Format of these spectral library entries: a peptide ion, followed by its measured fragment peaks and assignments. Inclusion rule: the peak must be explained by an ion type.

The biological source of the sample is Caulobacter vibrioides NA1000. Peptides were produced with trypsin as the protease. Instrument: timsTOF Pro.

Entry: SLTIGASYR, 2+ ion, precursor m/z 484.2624
284.159 ... 12% = b3-H2O
302.169 ... 7% = b3
321.154 ... 3% = y2-NH3
397.245 ... 2% = b4-H2O
408.188 ... 2% = y3-NH3
415.255 ... 1% = b4
425.210 ... 4% = y3
496.249 ... 12% = y4
536.250 ... 1% = y5-NH3
553.271 ... 100% = y5
666.355 ... 50% = y6
749.395 ... 1% = y7-H2O
750.374 ... 4% = y7-NH3
767.403 ... 72% = y7
P(correct): 0.99

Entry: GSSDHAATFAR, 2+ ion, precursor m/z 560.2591
246.159 ... 2% = y2
329.108 ... 2% = b4-H2O
479.227 ... 3% = y9-H2O^2+
484.178 ... 8% = b5
494.269 ... 4% = y4
531.755 ... 3% = y10^2+
532.255 ... 3% = y10^2+ 13C
551.255 ... 9% = p-H2O^2+
555.212 ... 5% = b6
565.305 ... 21% = y5
636.347 ... 27% = y6
709.292 ... 1% = b8-H2O
773.398 ... 13% = y7
888.442 ... 2% = y8
1044.491 ... 4% = y10-H2O
1119.516 ... 100% = p
P(correct): 0.99

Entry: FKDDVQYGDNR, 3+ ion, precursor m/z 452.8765
272.133 ... 8% = y2-NH3
276.168 ... 3% = b2
289.160 ... 41% = y2
330.129 ... 2% = internal DDV
336.119 ... 3% = internal YGD
359.154 ... 10% = internal KDD
391.194 ... 7% = b3
404.186 ... 12% = y3
443.199 ... 2% = y4-H2O
444.178 ... 7% = y4-NH3
458.188 ... 2% = internal DDVQ
458.220 ... 6% = internal KDDV
461.208 ... 75% = y4
488.211 ... 5% = b4-H2O
506.223 ... 38% = b4
588.265 ... 3% = b5-NH3
596.762 ... 2% = y10-NH3^2+
605.292 ... 20% = b5
624.272 ... 100% = y5
716.330 ... 2% = b6-NH3
733.351 ... 11% = b6
735.306 ... 26% = y6-NH3
752.330 ... 9% = y6
949.407 ... 2% = y8-NH3
P(correct): 0.99